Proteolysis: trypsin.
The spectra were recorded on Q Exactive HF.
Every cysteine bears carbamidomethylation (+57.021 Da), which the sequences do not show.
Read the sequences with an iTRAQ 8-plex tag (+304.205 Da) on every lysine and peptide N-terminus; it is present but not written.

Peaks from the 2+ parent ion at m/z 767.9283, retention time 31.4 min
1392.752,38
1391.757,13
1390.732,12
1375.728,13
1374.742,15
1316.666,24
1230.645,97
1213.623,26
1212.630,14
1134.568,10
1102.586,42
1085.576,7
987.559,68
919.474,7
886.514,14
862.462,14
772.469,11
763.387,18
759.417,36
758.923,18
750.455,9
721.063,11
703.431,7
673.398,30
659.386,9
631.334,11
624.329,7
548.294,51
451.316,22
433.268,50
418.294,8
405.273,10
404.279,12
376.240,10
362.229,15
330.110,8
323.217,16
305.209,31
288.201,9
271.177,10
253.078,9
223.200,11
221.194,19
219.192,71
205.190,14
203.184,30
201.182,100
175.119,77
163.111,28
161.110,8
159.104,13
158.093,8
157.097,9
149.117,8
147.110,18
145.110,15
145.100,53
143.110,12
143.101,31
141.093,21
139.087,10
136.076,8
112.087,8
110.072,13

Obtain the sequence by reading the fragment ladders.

The precursor ion at m/z 767.9283 carries charge 2+, so its neutral mass is 1533.842 Da.

From a start of water plus a proton (19.018), the y ions read from the C-terminal end:
y1 175.119: +156.101 = R
y2 288.201: +113.082 = L/I
y? 673.398: +385.197 = residues left unassigned
y? 772.469: +99.071 = V
y? 886.514: +114.045 = N
y? 987.559: +101.045 = T
y? 1102.586: +115.027 = D
From the final y ion to the whole peptide (MH+): 432.26 = Q with the terminal +304.21

The b ions, taken from the N-terminus, build up from a proton (1.007):
b1 433.268: +432.261 = Q with the terminal +304.21
b2 548.294: +115.026 = D
b4 763.387: +215.093 = a gap that may be N + T, or Q + S (this step gives no order)
b5 862.462: +99.075 = V
b6 919.474: +57.012 = G
b8 1134.568: +215.094 = a gap that may be N + T, or Q + S (this step gives no order)
Spacing between the final b ion and MH+ minus water: 382.27 = residues left unassigned

From b 1134.568, y 288.201 and the neutral mass: 113.09 = L/I

From these steps alone: QDTNVG[215.094 Da]LLR. I and L are not distinguished.

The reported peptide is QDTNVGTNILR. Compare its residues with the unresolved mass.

215.094 = TN (calculated 215.091)
Its calculated mass is 1533.842 Da, and the precursor gives 1533.842.

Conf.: 99%
Interpreted peaks: imm R-NH3 at 112.087, int(VG) at 157.097, y1-NH3 at 158.093, y1 at 175.119, y2-NH3 at 271.177, y2 at 288.201, a1 at 405.273, b1 at 433.268, b2 at 548.294, b3-H2O at 631.334, y6 at 673.398, parent-H2O^2 at 758.923, parent-NH3^2 at 759.417, b4 at 763.387, y7 at 772.469, b5 at 862.462, y8 at 886.514, b6 at 919.474, y9 at 987.559, y10-NH3 at 1085.576, y10 at 1102.586, b8 at 1134.568, b9-NH3 at 1230.645